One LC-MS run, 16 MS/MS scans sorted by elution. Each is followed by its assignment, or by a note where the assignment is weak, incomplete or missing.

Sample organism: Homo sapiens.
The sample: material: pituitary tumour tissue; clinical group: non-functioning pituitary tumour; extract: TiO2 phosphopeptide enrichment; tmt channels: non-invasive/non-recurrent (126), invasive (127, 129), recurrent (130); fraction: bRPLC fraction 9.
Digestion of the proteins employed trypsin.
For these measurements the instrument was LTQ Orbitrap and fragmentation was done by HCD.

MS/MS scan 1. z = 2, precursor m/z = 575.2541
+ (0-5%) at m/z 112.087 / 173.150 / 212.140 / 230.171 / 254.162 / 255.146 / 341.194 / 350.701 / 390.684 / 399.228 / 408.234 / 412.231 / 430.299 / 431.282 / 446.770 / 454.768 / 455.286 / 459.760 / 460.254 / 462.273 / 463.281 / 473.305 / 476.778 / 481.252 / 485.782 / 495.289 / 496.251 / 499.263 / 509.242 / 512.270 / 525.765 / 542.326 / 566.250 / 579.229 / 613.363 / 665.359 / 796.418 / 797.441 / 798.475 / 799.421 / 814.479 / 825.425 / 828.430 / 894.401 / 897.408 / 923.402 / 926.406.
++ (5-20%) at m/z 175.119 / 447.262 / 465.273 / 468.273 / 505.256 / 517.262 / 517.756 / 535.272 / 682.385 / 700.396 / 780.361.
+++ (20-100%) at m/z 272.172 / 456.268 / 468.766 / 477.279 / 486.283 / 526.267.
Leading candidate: [+229.1629]-SRS[+79.9663]AS[+79.9663]PR
ID confidence: 70%
Other contenders: [+229.1629]-S[+79.9663]RSAS[+79.9663]PR, 30%
Too few site-determining ions to place the modification firmly.
Protein match: Serine/arginine-rich splicing factor 7 (SRSF7, Q16629)
Annotation, taking the likeliest candidate: 175.119 y1 +R | 272.172 y2 +P | 473.305 b2 +[+229.1629]-SR | 254.162 y2-H2O | 255.146 y2-NH3 | 341.194 y3-H3PO4 | 412.231 y4-H3PO4 | 579.229 y5-H3PO4 | 455.286 b2-H2O | 542.326 b3-H3PO4 | 613.363 b4-H3PO4 | 780.361 b5-H3PO4 | 390.684 b5-H3PO4++ | 526.267 precursor-H3PO4++ | 566.250 precursor-H2O++ | 112.087 Imm-R-NH3 | 230.171 intact tag

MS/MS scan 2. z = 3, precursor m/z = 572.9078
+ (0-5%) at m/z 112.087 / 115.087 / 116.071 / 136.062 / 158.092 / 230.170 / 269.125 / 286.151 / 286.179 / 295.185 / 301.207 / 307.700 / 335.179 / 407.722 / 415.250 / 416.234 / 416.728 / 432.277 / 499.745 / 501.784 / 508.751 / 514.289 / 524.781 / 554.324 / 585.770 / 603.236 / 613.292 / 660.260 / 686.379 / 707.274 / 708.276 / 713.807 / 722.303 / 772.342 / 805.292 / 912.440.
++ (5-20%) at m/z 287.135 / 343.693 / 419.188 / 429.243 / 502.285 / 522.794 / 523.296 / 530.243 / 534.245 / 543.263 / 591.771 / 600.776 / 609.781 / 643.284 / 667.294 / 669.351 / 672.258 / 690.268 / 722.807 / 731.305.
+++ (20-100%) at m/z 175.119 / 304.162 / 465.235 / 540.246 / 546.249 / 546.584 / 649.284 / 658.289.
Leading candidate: [+229.1629]-ANRDQDSS[+79.9663]DDER
ID confidence: 75%
Other contenders: [+229.1629]-ANRDQDS[+79.9663]SDDER, 20%
Too few site-determining ions to place the modification firmly.
Protein match: DDB1- and CUL4-associated factor 8 (DCAF8, Q5TAQ9)
Annotation, taking the likeliest candidate: 175.119 y1 +R | 304.162 y2 +E | 419.188 y3 +D | 301.207 b1 +[+229.1629]-A | 415.250 b2 +N | 286.179 b3++ +R | 686.379 b4 +D | 343.693 b4++ | 407.722 b5++ +Q | 465.235 b6++ +D | 508.751 b7++ +S | 707.274 b10++ +S[+79.9663]DD | 158.092 y1-NH3 | 286.151 y2-H2O | 287.135 y2-NH3 | 603.236 y5-H3PO4 | 690.268 y6-H3PO4 | 805.292 y7-H3PO4 | 554.324 b3-NH3 | 669.351 b4-NH3 | 335.179 b4-NH3++ | 912.440 b6-NH3 | 499.745 b7-H2O++ | 543.263 b8-H3PO4++ | 600.776 b9-H3PO4++ | 658.289 b10-H3PO4++ | 722.807 b11-H3PO4++ | 540.246 precursor-H3PO4+++ | 112.087 Imm-R-NH3 | 230.170 intact tag

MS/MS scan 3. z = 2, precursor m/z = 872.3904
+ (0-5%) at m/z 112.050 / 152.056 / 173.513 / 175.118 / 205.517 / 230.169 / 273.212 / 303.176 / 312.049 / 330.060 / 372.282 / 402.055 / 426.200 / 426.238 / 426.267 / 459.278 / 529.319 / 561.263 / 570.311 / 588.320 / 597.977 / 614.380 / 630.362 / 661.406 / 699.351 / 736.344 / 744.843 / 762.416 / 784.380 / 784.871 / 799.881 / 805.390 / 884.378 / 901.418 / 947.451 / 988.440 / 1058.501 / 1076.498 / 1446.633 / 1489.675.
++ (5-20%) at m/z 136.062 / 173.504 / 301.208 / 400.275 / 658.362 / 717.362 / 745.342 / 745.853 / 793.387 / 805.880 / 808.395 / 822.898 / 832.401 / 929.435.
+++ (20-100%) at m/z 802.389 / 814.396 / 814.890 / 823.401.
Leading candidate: [+229.1629]-AVEESS[+79.9663]DEERQR
ID confidence: 75%
Other contenders: [+229.1629]-AVEES[+79.9663]SDEERQR, 25%
Too few site-determining ions to place the modification firmly.
Protein match: HIRA-interacting protein 3 (HIRIP3, Q9BW71)
Annotation, taking the likeliest candidate: 175.118 y1 +R | 303.176 y2 +Q | 459.278 y3 +R | 588.320 y4 +E | 717.362 y5 +E | 301.208 b1 +[+229.1629]-A | 400.275 b2 +V | 529.319 b3 +E | 658.362 b4 +E | 570.311 y4-H2O | 699.351 y5-H2O | 901.418 y7-H3PO4 | 988.440 y8-H3PO4 | 929.435 b7-H3PO4 | 736.344 b11-H3PO4++ | 273.212 a1 | 372.282 a2 | 630.362 a4 | 823.401 precursor-H3PO4++ | 230.169 intact tag

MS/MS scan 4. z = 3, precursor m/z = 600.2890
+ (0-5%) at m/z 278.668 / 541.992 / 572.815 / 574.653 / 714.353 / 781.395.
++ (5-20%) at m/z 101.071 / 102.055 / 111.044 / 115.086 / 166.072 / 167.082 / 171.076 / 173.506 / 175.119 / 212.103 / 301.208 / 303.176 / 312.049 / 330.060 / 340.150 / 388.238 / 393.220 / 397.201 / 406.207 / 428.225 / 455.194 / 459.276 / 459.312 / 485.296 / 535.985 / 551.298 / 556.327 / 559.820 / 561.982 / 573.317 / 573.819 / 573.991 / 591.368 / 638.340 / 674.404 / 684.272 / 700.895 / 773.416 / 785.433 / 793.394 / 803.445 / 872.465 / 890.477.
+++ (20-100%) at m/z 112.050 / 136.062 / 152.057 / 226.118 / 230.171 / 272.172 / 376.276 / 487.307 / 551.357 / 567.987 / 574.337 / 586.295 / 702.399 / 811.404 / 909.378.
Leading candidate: [+229.1629]-ASVSQTSPQSASS[+79.9663]PR
ID confidence: 80%
Other contenders: [+229.1629]-ASVSQTSPQSAS[+79.9663]SPR, 15%
Too few site-determining ions to place the modification firmly.
Protein match: RB1-inducible coiled-coil protein 1 (RB1CC1, Q8TDY2)
Annotation, taking the likeliest candidate: 175.119 y1 +R | 272.172 y2 +P | 684.272 y6 | 909.378 y8 +PQ | 455.194 y8++ | 301.208 b1 +[+229.1629]-A | 388.238 b2 +S | 487.307 b3 +V | 574.337 b4 +S | 702.399 b5 +Q | 803.445 b6 +T | 890.477 b7 +S | 428.225 y4-H3PO4 | 586.295 y6-H3PO4 | 714.353 y7-H3PO4 | 811.404 y8-H3PO4 | 406.207 y8-H3PO4++ | 556.327 b4-H2O | 785.433 b6-H2O | 872.465 b7-H2O | 459.312 a3 | 674.404 a5 | 101.071 Imm-Q | 230.171 intact tag

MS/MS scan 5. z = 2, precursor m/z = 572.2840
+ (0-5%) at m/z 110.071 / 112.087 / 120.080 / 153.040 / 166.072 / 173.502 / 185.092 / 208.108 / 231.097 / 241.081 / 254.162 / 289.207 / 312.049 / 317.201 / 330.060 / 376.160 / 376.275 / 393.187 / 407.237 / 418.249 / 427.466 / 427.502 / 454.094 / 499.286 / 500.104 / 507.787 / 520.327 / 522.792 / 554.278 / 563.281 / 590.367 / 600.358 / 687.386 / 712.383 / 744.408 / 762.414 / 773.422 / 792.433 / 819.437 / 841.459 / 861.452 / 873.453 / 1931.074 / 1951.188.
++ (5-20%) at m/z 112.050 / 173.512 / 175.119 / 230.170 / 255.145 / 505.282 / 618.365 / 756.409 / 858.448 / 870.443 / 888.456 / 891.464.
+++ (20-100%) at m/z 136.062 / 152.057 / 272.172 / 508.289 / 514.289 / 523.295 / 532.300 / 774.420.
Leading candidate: [+229.1629]-STSLSS[+79.9663]PR
ID confidence: 95%
Protein match: E3 ubiquitin-protein ligase Topors (TOPORS, Q9NS56)
Annotation: 175.119 y1 +R | 272.172 y2 +P | 317.201 b1 +[+229.1629]-S | 418.249 b2 +T | 505.282 b3 +S | 618.365 b4 +L | 254.162 y2-H2O | 255.145 y2-NH3 | 600.358 b4-H2O | 687.386 b5-H2O | 774.420 b6-H3PO4 | 289.207 a1 | 590.367 a4 | 523.295 precursor-H3PO4++ | 563.281 precursor-H2O++ | 112.087 Imm-R-NH3 | 230.170 intact tag

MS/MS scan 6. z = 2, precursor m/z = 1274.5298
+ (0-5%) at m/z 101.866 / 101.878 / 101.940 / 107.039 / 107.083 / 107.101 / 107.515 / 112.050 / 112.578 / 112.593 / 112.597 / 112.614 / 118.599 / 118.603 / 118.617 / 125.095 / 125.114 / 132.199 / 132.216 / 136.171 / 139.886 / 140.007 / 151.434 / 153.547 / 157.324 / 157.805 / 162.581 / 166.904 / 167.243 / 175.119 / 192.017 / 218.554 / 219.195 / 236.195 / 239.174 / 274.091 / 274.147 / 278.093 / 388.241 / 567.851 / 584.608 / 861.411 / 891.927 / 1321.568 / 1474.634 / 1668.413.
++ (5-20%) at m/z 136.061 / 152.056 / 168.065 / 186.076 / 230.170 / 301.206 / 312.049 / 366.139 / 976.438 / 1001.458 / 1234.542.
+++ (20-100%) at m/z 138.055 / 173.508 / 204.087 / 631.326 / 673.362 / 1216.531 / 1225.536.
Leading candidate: [+229.1629]-ASQDTEDEESGAS[+79.9663]GSDSGGSPLR
ID confidence: 45%
Other contenders: [+229.1629]-ASQDTEDEESGASGS[+79.9663]DSGGSPLR, 40%
Too few site-determining ions to place the modification firmly.
Protein match: Protein CASC3 (CASC3, O15234)
Annotation, taking the likeliest candidate: 175.119 y1 +R | 673.362 y7 | 301.206 b1 +[+229.1629]-A | 388.241 b2 +S | 631.326 b4 +QD | 861.411 b6 +TE | 976.438 b7 +D | 1234.542 b9 +EE | 1321.568 b10 +S | 1001.458 y11-H3PO4 | 1474.634 y16-H3PO4 | 1216.531 b9-H2O | 1225.536 precursor-H3PO4++ | 230.170 intact tag

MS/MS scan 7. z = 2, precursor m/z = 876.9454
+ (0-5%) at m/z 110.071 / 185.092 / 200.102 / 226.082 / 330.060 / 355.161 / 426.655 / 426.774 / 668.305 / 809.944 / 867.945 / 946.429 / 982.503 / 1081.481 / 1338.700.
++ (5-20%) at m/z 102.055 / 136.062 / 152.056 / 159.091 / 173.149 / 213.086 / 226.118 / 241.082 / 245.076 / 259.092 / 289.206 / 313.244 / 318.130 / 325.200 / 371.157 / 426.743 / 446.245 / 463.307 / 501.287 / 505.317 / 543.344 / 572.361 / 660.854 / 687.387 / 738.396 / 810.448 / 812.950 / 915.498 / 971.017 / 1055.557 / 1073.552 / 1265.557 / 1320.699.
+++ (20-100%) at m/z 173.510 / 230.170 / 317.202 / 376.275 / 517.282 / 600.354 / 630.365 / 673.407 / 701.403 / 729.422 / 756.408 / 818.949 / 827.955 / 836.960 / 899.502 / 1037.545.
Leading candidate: [+229.1629]-SPSVSS[+79.9663]PEPAEK[+229.1629]
ID confidence: 98%
Protein match: Serine/arginine repetitive matrix protein 2 (SRRM2, Q9UQ35)
Annotation: 376.275 y1 +K[+229.1629] | 505.317 y2 +E | 673.407 y4 +PA | 899.502 y6 +PE | 317.202 b1 +[+229.1629]-S | 501.287 b3 +PS | 600.354 b4 +V | 687.387 b5 +S | 1055.557 y8-H3PO4 | 1338.700 y11-H3PO4 | 756.408 b6-H3PO4 | 982.503 b8-H3PO4 | 289.206 a1 | 572.361 a4 | 827.955 precursor-H3PO4++ | 867.945 precursor-H2O++ | 185.092 PS internal | 102.055 Imm-E | 230.170 intact tag

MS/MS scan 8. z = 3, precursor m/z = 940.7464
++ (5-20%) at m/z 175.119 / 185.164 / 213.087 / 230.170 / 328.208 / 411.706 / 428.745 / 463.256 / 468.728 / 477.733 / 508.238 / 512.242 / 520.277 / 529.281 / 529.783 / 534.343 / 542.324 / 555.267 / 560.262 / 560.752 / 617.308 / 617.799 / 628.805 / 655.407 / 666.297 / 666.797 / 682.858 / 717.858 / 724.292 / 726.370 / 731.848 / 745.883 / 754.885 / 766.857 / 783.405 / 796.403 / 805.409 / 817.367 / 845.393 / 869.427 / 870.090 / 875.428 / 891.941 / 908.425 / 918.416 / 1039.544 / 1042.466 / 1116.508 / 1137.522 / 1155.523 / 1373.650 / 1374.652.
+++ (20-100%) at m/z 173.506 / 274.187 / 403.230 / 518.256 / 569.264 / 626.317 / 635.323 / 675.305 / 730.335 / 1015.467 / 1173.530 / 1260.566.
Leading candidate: [+229.1629]-S[+79.9663]RSLS[+79.9663]NSNPDISGTPTSPDDEVR
ID confidence: 40%
Other contenders: [+229.1629]-S[+79.9663]RSLSNS[+79.9663]NPDISGTPTSPDDEVR, 25%; [+229.1629]-SRS[+79.9663]LS[+79.9663]NSNPDISGTPTSPDDEVR, 15%; [+229.1629]-SRS[+79.9663]LSNS[+79.9663]NPDISGTPTSPDDEVR, 15%
Too few site-determining ions to place the modification firmly.
Protein match: Dedicator of cytokinesis protein 7 (DOCK7, Q96N67)
Annotation, taking the likeliest candidate: 175.119 y1 +R | 274.187 y2 +V | 403.230 y3 +E | 518.256 y4 +D | 730.335 y6 +PD | 817.367 y7 +S | 918.416 y8 +T | 1015.467 y9 +P | 508.238 y9++ | 1116.508 y10 +T | 1173.530 y11 +G | 1260.566 y12 +S | 1373.650 y13 +I | 724.292 b10++ | 1155.523 y11-H2O | 542.324 b3-H3PO4 | 655.407 b4-H3PO4 | 328.208 b4-H3PO4++ | 411.706 b5-H3PO4++ | 468.728 b6-H3PO4++ | 512.242 b7-H3PO4++ | 1137.522 b8-H3PO4 | 569.264 b8-H3PO4++ | 675.305 b10-H3PO4++ | 731.848 b11-H3PO4++ | 213.087 PD internal | 230.170 intact tag | 1374.652 y13 isotope

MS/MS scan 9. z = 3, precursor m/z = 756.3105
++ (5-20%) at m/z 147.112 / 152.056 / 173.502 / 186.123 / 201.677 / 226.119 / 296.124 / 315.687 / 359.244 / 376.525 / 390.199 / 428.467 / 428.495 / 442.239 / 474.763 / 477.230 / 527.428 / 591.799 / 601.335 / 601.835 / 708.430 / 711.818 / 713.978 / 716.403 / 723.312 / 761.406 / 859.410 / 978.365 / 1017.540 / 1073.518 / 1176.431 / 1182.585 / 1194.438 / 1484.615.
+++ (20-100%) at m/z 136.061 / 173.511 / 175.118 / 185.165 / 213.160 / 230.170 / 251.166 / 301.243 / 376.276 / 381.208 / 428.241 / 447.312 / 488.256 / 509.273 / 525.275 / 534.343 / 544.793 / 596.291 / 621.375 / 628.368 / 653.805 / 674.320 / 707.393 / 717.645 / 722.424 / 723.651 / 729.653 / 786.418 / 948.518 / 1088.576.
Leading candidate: [+229.1629]-C[+57.0215]SS[+79.9663]SDDDTDVDMEGLRR
ID confidence: 60%
Other contenders: [+229.1629]-C[+57.0215]SSS[+79.9663]DDDTDVDMEGLRR, 30%; [+229.1629]-C[+57.0215]S[+79.9663]SSDDDTDVDMEGLRR, 5%
Too few site-determining ions to place the modification firmly.
Protein match: Pre-B-cell leukemia transcription factor-interacting protein 1 (PBXIP1, Q96AQ6)
Annotation, taking the likeliest candidate: 175.118 y1 +R | 251.166 y4++ +GLR | 315.687 y5++ +E | 761.406 y6 +M | 381.208 y6++ | 488.256 y8++ +VD | 596.291 y10++ +TD | 653.805 y11++ +D | 390.199 b1 +[+229.1629]-C[+57.0215] | 477.230 b2 +S | 859.410 y7-NH3 | 978.365 b7-H3PO4 | 1194.438 b9-H3PO4 | 723.651 precursor-H3PO4+++ | 230.170 intact tag

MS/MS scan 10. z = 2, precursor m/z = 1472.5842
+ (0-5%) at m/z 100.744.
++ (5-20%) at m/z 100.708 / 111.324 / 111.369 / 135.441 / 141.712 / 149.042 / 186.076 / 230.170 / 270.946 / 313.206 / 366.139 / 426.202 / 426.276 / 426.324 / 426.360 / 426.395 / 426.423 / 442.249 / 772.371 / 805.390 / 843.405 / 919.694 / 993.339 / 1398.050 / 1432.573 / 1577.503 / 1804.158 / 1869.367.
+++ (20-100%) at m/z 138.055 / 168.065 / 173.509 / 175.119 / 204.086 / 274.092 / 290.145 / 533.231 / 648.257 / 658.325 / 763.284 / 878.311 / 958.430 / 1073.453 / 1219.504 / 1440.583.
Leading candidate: [+229.1629]-M[+15.9949]ESEGGADDSAEEGDLLDDDDNEDR
ID confidence: 90%
Protein match: Heterogeneous nuclear ribonucleoproteins C1/C2 (HNRNPC, P07910)
Annotation: 175.119 y1 +R | 290.145 y2 +D | 533.231 y4 +NE | 648.257 y5 +D | 763.284 y6 +D | 878.311 y7 +D | 993.339 y8 +D | 1219.504 y10 +LL | 442.249 b2-CH4SO | 658.325 b4-CH4SO | 772.371 b6-CH4SO | 843.405 b7-CH4SO | 958.430 b8-CH4SO | 1073.453 b9-CH4SO | 1440.583 precursor-CH4SO++ | 230.170 intact tag

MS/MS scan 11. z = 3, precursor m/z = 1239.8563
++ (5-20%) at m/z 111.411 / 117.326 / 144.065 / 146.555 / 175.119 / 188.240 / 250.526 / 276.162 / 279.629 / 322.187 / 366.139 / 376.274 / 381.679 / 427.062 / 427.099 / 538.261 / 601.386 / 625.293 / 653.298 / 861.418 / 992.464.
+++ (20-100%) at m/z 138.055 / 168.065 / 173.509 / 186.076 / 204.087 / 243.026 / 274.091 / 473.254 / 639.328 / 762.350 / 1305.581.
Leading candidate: [+229.1629]-DQPS[+79.9663]PC[+57.0215]LSSAEDSGVDEGQGSPSEMVHSSEFR
ID confidence: 65%
Other contenders: [+229.1629]-DQPSPC[+57.0215]LSSAEDSGVDEGQGS[+79.9663]PSEMVHSSEFR, 10%
Too few site-determining ions to place the modification firmly.
Annotation, taking the likeliest candidate: 175.119 y1 +R | 322.187 y2 +F | 538.261 y4 +SE | 625.293 y5 +S | 762.350 y6 +H | 381.679 y6++ | 861.418 y7 +V | 992.464 y8 +M | 1305.581 y11 +PSE | 653.298 y11++ | 473.254 b2 +[+229.1629]-DQ | 639.328 b4-H3PO4

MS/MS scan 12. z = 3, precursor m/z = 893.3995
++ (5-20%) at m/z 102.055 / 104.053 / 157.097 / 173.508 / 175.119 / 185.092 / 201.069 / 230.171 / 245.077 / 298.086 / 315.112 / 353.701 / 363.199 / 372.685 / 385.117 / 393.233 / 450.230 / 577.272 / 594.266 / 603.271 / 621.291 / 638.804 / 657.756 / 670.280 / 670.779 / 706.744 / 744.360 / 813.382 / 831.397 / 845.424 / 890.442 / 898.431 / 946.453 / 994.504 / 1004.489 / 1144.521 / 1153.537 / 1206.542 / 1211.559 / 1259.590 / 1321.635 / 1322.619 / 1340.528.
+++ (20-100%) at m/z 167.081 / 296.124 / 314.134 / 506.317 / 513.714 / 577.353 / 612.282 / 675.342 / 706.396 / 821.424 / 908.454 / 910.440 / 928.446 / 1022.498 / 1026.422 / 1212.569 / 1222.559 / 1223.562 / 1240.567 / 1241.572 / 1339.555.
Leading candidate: [+229.1629]-YLAEDSNMSVPSEPSS[+79.9663]PQSSTR
ID confidence: 98%
Protein match: Serine/threonine-protein kinase PRP4 homolog (PRP4K, Q13523)
Annotation: 175.119 y1 +R | 363.199 y3 +ST | 450.230 y4 +S | 675.342 y6 +PQ | 1026.422 y9 +PSS[+79.9663] | 513.714 y9++ | 1339.555 y12 +PSE | 670.280 y12++ | 393.233 b1 +[+229.1629]-Y | 506.317 b2 +L | 577.353 b3 +A | 706.396 b4 +E | 821.424 b5 +D | 908.454 b6 +S | 1022.498 b7 +N | 1153.537 b8 +M | 1240.567 b9 +S | 744.360 y7-H3PO4 | 372.685 y7-H3PO4++ | 831.397 y8-H3PO4 | 928.446 y9-H3PO4 | 1144.521 y11-H3PO4 | 1241.572 y12-H3PO4 | 621.291 y12-H3PO4++ | 890.442 b6-H2O | 1004.489 b7-H2O | 1222.559 b9-H2O | 1321.635 b10-H2O | 1322.619 b10-NH3 | 994.504 a7 | 1212.569 a9 | 157.097 PS-CO internal | 167.081 PS-H2O internal | 185.092 PS internal | 245.077 ED internal | 296.124 PSE-H2O internal | 314.134 PSE internal | 102.055 Imm-E | 104.053 Imm-M | 230.171 intact tag | 670.779 y12++ isotope | 1223.562 b9-H2O isotope

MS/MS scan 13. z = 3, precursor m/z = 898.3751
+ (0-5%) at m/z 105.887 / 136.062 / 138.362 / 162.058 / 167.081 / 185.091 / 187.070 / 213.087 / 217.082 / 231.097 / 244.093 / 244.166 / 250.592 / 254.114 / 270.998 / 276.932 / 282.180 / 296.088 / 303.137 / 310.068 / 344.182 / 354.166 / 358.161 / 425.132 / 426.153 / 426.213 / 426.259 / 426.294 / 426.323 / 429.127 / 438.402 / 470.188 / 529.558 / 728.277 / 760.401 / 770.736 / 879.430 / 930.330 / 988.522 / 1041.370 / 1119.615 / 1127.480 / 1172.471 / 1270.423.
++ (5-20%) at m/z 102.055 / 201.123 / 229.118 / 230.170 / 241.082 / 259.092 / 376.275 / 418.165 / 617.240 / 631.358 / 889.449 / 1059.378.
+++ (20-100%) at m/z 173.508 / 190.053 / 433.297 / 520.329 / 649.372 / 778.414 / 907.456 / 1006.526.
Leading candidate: [+42.0106]-M[+15.9949]LDPS[+79.9663]SSEEESDEIVEEESGK[+229.1629]
ID confidence: 30%
Other contenders: [+42.0106]-M[+15.9949]LDPSSSEEES[+79.9663]DEIVEEESGK[+229.1629], 30%; [+42.0106]-M[+15.9949]LDPSSS[+79.9663]EEESDEIVEEESGK[+229.1629], 20%; [+42.0106]-M[+15.9949]LDPSS[+79.9663]SEEESDEIVEEESGK[+229.1629], 20%
Too few site-determining ions to place the modification firmly.
Protein match: Calcium-dependent secretion activator 1 (CADPS, Q9ULU8)
Annotation, taking the likeliest candidate: 376.275 y1 +K[+229.1629] | 433.297 y2 +G | 520.329 y3 +S | 649.372 y4 +E | 778.414 y5 +E | 907.456 y6 +E | 1006.526 y7 +V | 1119.615 y8 +I | 190.053 b1 +[+42.0106]-M[+15.9949] | 303.137 b2 +L | 418.165 b3 +D | 631.358 y4-H2O | 760.401 y5-H2O | 889.449 y6-H2O | 988.522 y7-H2O | 354.166 b3-CH4SO | 162.058 a1 | 185.091 DP-CO internal | 201.123 LD-CO internal | 213.087 DP internal | 217.082 SE internal | 229.118 LD internal | 231.097 EE-CO internal | 241.082 EE-H2O internal | 259.092 EE internal | 358.161 DEI internal | 102.055 Imm-E | 230.170 intact tag

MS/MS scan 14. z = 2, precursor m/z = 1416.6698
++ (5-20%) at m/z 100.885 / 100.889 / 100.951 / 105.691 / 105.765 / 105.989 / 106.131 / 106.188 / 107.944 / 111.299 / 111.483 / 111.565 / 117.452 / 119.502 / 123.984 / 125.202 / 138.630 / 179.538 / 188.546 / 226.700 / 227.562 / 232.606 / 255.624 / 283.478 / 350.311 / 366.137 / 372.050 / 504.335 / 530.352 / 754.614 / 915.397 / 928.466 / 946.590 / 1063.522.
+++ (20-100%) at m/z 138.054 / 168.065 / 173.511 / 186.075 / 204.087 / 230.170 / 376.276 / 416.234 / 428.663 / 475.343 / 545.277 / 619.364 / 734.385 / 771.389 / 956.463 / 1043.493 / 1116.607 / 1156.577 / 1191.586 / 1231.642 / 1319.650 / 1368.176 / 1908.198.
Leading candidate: [+229.1629]-ADEPQWSLYPSDSQVS[+79.9663]EEVK[+229.1629]
ID confidence: 75%
Other contenders: [+229.1629]-ADEPQWSLYPSDS[+79.9663]QVSEEVK[+229.1629], 20%
Too few site-determining ions to place the modification firmly.
Protein match: Secretogranin-1 (CHGB, P05060)
Annotation, taking the likeliest candidate: 376.276 y1 +K[+229.1629] | 475.343 y2 +V | 416.234 b2 +[+229.1629]-AD | 545.277 b3 +E | 956.463 b6 +PQW | 1043.493 b7 +S | 1156.577 b8 +L | 1319.650 b9 +Y | 1116.607 y8-H3PO4 | 1231.642 y9-H3PO4 | 928.466 a6 | 230.170 intact tag

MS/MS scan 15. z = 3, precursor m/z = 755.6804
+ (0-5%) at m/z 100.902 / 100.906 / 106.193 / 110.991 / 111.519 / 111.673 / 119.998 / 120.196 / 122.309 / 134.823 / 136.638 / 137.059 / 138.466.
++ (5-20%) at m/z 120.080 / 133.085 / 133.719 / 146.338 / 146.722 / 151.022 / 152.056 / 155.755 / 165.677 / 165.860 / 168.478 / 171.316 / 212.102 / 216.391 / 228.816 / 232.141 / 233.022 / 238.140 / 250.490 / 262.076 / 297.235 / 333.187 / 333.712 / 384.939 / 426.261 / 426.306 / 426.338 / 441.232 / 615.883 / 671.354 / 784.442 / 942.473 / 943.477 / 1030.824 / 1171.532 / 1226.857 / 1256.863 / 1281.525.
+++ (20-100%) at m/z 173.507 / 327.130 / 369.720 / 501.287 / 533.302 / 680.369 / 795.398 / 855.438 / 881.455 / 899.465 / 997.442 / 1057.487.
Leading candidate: [+229.1629]-VGDT[+79.9663]SLDPNDFDFTVTGR
ID confidence: 50%
Other contenders: [+229.1629]-VGDTS[+79.9663]LDPNDFDFTVTGR, 50%
Too few site-determining ions to place the modification firmly.
Protein match: Methyl-CpG-binding protein 2 (MECP2, P51608)
Annotation, taking the likeliest candidate: 232.141 y2 +GR | 333.187 y3 +T | 533.302 y5 +TV | 680.369 y6 +F | 795.398 y7 +D | 942.473 y8 +F | 1057.487 y9 +D | 1171.532 y10 +N | 501.287 b3 +[+229.1629]-VGD | 997.442 b7 | 671.354 b5-H3PO4 | 784.442 b6-H3PO4 | 899.465 b7-H3PO4 | 327.130 DPN internal | 120.080 Imm-F | 943.477 y8 isotope

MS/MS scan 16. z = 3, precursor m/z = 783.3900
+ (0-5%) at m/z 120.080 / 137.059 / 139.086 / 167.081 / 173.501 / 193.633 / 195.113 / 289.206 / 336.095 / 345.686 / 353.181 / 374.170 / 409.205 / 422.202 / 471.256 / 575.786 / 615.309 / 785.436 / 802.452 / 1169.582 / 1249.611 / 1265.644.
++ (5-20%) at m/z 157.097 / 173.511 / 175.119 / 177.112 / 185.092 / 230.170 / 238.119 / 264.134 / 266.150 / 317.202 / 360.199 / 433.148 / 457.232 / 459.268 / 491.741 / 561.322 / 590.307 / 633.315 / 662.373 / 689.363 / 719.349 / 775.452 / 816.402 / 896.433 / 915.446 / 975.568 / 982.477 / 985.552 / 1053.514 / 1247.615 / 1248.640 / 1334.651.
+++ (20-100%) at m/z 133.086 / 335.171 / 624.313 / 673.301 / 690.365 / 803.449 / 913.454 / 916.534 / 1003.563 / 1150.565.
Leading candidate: [+229.1629]-SPFEIISPPAS[+79.9663]PPEMVGQR
ID confidence: 99%
Protein match: Microtubule-associated protein 1A (MAP1A, P78559)
Annotation: 175.119 y1 +R | 360.199 y3 +GQ | 459.268 y4 +V | 590.307 y5 +M | 719.349 y6 +E | 816.402 y7 +P | 913.454 y8 +P | 457.232 y8++ | 673.301 y12++ | 317.202 b1 +[+229.1629]-S | 561.322 b3 +PF | 690.365 b4 +E | 803.449 b5 +I | 916.534 b6 +I | 1003.563 b7 +S | 896.433 y8-NH3 | 982.477 y9-H3PO4 | 491.741 y9-H3PO4++ | 1053.514 y10-H3PO4 | 1150.565 y11-H3PO4 | 575.786 y11-H3PO4++ | 1247.615 y12-H3PO4 | 624.313 y12-H3PO4++ | 1334.651 y13-H3PO4 | 785.436 b5-H2O | 985.552 b7-H2O | 289.206 a1 | 662.373 a4 | 775.452 a5 | 975.568 a7 | 157.097 VG internal | 167.081 SP-H2O internal | 185.092 SP internal | 195.113 PP internal | 266.150 PPA internal | 336.095 PAS[+79.9663] internal | 353.181 SPPA internal | 374.170 PFE internal | 433.148 PPAS[+79.9663] internal | 120.080 Imm-F | 230.170 intact tag